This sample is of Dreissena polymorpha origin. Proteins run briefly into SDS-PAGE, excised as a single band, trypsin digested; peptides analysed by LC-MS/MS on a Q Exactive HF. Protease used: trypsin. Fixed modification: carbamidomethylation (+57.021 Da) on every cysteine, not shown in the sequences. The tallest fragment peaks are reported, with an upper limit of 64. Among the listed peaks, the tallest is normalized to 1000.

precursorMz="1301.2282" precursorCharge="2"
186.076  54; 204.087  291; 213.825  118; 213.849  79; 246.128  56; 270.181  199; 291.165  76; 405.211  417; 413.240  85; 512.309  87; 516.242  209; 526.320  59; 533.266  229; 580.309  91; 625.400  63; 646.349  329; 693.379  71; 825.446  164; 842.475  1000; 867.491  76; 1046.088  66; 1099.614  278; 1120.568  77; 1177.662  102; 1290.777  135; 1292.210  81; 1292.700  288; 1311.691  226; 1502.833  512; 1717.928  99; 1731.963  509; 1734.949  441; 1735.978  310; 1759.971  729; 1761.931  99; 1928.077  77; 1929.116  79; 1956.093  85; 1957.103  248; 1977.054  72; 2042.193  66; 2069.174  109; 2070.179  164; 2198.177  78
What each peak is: y3 at 291.165, y4 at 405.211, y5 at 533.266, y6 at 646.349, y8 at 842.475, y11 at 1099.614, y13 at 1311.691, y17 at 1734.949, y19 at 1977.054, b3 at 270.181, b5 at 512.309, b8 at 867.491, b11 at 1177.662, b14 at 1502.833, b17 at 1759.971, b19 at 1956.093, b20 at 2069.174, y5-NH3 at 516.242, y8-NH3 at 825.446, y17-NH3 at 1717.928, precursor-H2O++ at 1292.210, precursor-NH3++ at 1292.700, int. AVLE at 413.240, b20 iso1 at 2070.179
Potential peptides:
* VAVLELNQPGRLPDTGVPVLQNGSK (99%)
Monoisotopic mass: 2600.4286 Da
Error: +5.1 ppm
Explained intensity: 70%
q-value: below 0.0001
From protein: Coronin (DPMN_056137, A0A9D4CSN0)